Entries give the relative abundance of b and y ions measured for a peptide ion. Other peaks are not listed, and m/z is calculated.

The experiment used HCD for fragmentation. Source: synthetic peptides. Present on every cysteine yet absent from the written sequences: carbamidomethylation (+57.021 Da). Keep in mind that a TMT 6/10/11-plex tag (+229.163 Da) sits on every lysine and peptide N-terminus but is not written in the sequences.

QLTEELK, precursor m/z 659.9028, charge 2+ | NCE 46
358.23 100 b_1
376.28 49 y_1
471.31 34 b_2
489.36 30 y_2
572.36 21 b_3
618.40 14 y_3
701.40 25 b_4
747.45 12 y_4
830.45 29 b_5
848.49 10 y_5
943.53 6 b_6
961.58 7 y_6

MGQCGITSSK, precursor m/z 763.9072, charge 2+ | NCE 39
361.21 76 b_1
376.28 72 y_1
418.23 57 b_2
463.31 55 y_2
546.29 68 b_3
550.34 71 y_3
651.39 100 y_4
706.32 46 b_4
763.34 68 b_5
821.49 61 y_6
876.43 60 b_6
977.47 44 b_7
981.52 42 y_7
1064.51 15 b_8
1151.54 17 b_9
1166.60 45 y_9

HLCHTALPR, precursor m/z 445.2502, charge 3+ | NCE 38
175.12 20 y_1
184.12 6 b_1++
240.66 1 b_2++
272.17 26 y_2
320.68 3 b_3++
347.70 4 y_6++
367.23 100 b_1
385.26 11 y_3
389.21 5 b_4++
439.73 4 b_5++
456.29 47 y_4
475.25 3 b_6++
480.31 50 b_2
531.79 1 b_7++
557.34 58 y_5
640.34 32 b_3
694.40 12 y_6
854.43 5 y_7
949.49 2 b_6
967.51 3 y_8

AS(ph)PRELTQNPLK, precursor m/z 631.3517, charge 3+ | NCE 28
293.71 7 y_3++
301.21 4 b_1
361.18 10 b_4++
376.28 22 y_1
425.70 10 b_5++
468.21 18 b_2
482.25 11 b_6++
489.36 6 y_2
532.77 2 b_7++
586.41 28 y_3
596.80 8 b_8++
653.82 21 b_9++
700.46 8 y_4
702.35 2 b_10++
712.92 100 y_10++
828.51 4 y_5
929.56 3 y_6
1042.65 2 y_7

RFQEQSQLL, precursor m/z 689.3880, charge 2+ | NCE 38
132.10 5 y_1
245.19 11 y_2
386.27 5 b_1
395.72 14 b_4++
459.75 19 b_5++
503.27 24 b_6++
533.34 2 b_2
567.30 100 b_7++
623.84 22 b_8++
661.40 3 b_3
790.44 8 b_4
918.50 7 b_5
1005.53 10 b_6
1133.59 14 b_7

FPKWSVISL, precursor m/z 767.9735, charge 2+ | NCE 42
132.10 3 y_1
219.13 9 y_2
377.24 50 b_1
474.29 3 b_2
509.32 23 b_4++
531.33 2 y_7++
552.83 100 b_5++
579.86 2 y_8++
602.37 39 b_6++
658.91 11 b_7++
702.43 4 b_8++
831.55 3 b_3
1017.63 4 b_4
1061.66 2 y_7
1104.66 4 b_5
1158.71 11 y_8
1203.73 2 b_6

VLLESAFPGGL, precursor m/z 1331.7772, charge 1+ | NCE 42
132.10 2 y_1
246.14 2 y_3
329.24 100 b_1
343.20 9 y_4
442.32 83 b_2
555.41 37 b_3
684.45 47 b_4
771.48 27 b_5
842.52 3 b_6

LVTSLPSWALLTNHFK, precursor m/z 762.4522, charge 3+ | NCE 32
330.71 29 y_3++
343.25 51 b_1
376.28 52 y_1
387.73 14 y_4++
438.25 27 y_5++
442.32 13 b_2
494.79 26 y_6++
523.34 83 y_2
551.33 21 y_7++
586.85 9 y_8++
630.40 19 b_4
660.40 51 y_3
679.89 6 y_9++
743.49 100 b_5
771.94 18 y_11++
774.45 47 y_4
828.48 4 y_12++
871.99 3 y_13++
875.49 74 y_5
882.01 9 b_14++
922.52 8 y_14++
927.57 39 b_7
955.54 6 b_15++
972.05 6 y_15++
988.58 39 y_6
1101.66 19 y_7
1113.65 9 b_8
1172.70 9 y_8
1184.69 26 b_9
1297.77 19 b_10
1410.86 5 b_11
1445.81 3 y_10
1511.90 4 b_12
1542.86 8 y_11
1625.95 3 b_13

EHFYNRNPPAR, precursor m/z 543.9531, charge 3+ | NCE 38
175.12 100 y_1
220.63 12 y_4++
246.16 5 y_2
248.64 11 b_2++
322.17 18 b_3++
343.21 14 y_3
355.71 5 y_6++
359.21 26 b_1
403.71 8 b_4++
412.73 4 y_7++
440.26 78 y_4
460.73 10 b_5++
494.26 7 y_8++
496.27 68 b_2
538.78 39 b_6++
554.30 32 y_5
567.79 11 y_9++
595.80 70 b_7++
636.32 47 y_10++
643.34 26 b_3
644.33 26 b_8++
692.85 13 b_9++
728.37 48 b_10++
806.40 8 b_4
920.45 6 b_5

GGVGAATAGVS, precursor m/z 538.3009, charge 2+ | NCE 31
205.12 7 y_2
262.14 2 y_3
333.18 2 y_4
443.28 3 b_3
500.30 4 b_4
571.34 14 b_5
642.38 35 b_6
743.42 19 b_7
814.46 15 b_8
871.48 100 b_9

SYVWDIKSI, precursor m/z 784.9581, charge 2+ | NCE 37
317.20 46 b_1
480.27 60 b_2
576.39 47 y_3
579.33 62 b_3
675.89 36 b_7++
689.48 75 y_4
719.41 14 b_8++
765.41 19 b_4
804.50 25 y_5
880.44 100 b_5
990.58 41 y_6
993.52 24 b_6
1089.65 14 y_7
1252.71 10 y_8

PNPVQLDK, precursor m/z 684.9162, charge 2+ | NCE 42
327.22 4 b_1
376.28 100 y_1
441.27 76 b_2
491.30 21 y_2
538.32 15 b_3
604.39 19 y_3
637.39 20 b_4
732.45 18 y_4
765.45 18 b_5
831.51 4 y_5
878.53 5 b_6
928.57 23 y_6
993.56 9 b_7
1042.61 3 y_7

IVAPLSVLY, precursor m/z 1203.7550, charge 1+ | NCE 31
295.17 2 y_2
343.25 37 b_1
442.32 65 b_2
513.36 100 b_3
610.41 6 b_4
691.40 7 y_6
723.50 17 b_5
762.44 2 y_7
810.53 27 b_6
909.60 16 b_7
1022.68 13 b_8